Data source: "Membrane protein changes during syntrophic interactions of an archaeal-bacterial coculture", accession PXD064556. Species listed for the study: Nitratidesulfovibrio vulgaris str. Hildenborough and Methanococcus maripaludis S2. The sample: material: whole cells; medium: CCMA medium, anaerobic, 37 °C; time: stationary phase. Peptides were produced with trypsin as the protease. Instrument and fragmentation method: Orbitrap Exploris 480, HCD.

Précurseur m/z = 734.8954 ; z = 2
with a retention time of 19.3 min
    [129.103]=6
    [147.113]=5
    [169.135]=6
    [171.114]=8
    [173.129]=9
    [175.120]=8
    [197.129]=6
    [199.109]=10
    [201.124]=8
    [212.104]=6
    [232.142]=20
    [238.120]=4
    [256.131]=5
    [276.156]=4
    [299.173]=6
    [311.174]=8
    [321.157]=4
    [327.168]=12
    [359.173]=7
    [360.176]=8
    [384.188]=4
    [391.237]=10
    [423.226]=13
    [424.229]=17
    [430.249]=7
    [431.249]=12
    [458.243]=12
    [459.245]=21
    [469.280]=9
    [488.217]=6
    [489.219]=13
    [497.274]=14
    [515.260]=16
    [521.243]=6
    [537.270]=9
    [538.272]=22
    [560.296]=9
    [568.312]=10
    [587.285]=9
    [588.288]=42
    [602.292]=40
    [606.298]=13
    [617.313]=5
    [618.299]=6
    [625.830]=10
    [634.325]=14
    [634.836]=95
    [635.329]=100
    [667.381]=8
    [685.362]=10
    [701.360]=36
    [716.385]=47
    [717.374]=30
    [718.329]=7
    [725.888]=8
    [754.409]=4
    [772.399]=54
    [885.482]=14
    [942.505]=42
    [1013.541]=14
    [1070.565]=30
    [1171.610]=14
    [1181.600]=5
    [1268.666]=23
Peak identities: 175.120: y1; 232.142: y2; 515.260: y5; 602.292: y6; 701.360: y7; 772.399: y8; 885.482: y9; 942.505: y10; 1013.541: y11; 1070.565: y12; 1171.610: y13; 1268.666: y14; 634.836: y14++; 685.362: y15++; 201.124: b2; 625.830: y14-H2O++; 173.129: a2; 725.888: prec-H2O++; 171.114: internal GL; 199.109: internal TP; 238.120: internal PTG-H2O; 256.131: internal PTG; 299.173: internal GAGL; 327.168: internal PTGA; 384.188: internal PTGAG; 497.274: internal PTGAGL
Suggested sequence: VTPTGAGLAVSPADGR (almost certain, 99%)
Molecular formula: C62H105N19O22; Calculated monoisotopic mass: 1467.7682 Da; Precursor mass error: +5.5 ppm; Backbone bonds with an ion: 13 of 15; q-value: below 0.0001; Species: Nitratidesulfovibrio vulgaris; Residues the ladder does not order: P12-D14